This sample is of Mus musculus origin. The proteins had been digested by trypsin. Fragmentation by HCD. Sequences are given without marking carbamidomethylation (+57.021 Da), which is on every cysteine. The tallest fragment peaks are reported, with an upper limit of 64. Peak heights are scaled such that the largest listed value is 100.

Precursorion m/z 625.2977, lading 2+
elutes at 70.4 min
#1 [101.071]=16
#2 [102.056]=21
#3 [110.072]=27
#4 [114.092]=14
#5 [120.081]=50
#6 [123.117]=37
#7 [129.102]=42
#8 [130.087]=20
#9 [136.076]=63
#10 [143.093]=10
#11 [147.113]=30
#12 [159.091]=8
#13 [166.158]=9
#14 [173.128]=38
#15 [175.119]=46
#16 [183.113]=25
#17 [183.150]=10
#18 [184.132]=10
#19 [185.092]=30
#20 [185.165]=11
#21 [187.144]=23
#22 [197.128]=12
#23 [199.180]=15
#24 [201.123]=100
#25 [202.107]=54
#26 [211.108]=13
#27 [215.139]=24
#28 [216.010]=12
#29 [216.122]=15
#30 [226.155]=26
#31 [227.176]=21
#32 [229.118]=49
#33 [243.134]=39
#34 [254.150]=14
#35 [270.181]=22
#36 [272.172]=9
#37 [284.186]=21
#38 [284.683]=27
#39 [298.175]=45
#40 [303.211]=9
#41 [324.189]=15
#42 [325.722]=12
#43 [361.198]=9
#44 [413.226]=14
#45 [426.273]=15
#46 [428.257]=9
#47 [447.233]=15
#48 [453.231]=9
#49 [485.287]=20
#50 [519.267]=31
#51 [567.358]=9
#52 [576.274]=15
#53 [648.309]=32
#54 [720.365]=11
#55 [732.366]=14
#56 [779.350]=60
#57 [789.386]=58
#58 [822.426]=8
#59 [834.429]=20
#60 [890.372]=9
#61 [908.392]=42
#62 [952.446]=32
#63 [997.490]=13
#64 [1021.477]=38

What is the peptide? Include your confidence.
EVLEMESAWR
Confidence in the match: 0.99

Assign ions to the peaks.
[(201.123, "a2"), (779.350, "y6"), (229.118, "b2"), (175.119, "y1"), (908.392, "y7"), (1021.477, "y8"), (648.309, "y5"), (519.267, "y4"), (102.056, "a1"), (324.189, "b3-H2O"), (211.108, "b2-H2O"), (361.198, "y2"), (453.231, "b4-H2O"), (159.091, "immonium W")]

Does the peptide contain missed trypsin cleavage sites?
None were missed.

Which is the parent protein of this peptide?
Plectin (Plec, Q9QXS1), residues 3819 to 3828.

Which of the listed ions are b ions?
b2.